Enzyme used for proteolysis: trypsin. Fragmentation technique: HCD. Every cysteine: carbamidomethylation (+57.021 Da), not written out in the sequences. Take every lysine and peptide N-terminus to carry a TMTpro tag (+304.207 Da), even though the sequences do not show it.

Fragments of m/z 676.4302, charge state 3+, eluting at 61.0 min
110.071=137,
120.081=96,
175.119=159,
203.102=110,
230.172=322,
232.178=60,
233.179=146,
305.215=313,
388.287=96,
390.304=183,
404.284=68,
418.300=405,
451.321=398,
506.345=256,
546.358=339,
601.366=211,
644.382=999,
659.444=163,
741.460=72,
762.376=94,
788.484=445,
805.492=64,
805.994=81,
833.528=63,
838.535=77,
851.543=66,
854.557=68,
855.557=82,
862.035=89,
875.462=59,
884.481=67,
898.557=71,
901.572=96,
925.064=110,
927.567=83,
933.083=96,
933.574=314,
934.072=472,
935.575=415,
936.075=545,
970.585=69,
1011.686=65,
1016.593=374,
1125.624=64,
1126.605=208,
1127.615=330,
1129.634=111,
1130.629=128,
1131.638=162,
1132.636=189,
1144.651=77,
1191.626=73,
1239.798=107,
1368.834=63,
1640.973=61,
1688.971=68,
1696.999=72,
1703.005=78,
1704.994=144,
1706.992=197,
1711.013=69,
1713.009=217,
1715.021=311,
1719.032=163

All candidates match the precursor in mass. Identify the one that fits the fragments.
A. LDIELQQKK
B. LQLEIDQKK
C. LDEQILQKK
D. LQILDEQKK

B fits best. Matched b and y fragment ions: 7 for A, 14 for B, 7 for C and 11 for D.

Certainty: 99%
Matched peaks: 305.22 intact tag, 390.30 a1, 418.30 b1, 451.32 y1, 506.35 y3^2, 546.36 b2, 659.44 b3, 741.46 y7^2, 788.48 b4, 805.49 y8^2, 805.99 y8^2 M+1, 901.57 b5, 1011.69 y3, 1016.59 b6, 1127.62 b7-NH3, 1144.65 b7, 1239.80 y5, 1368.83 y6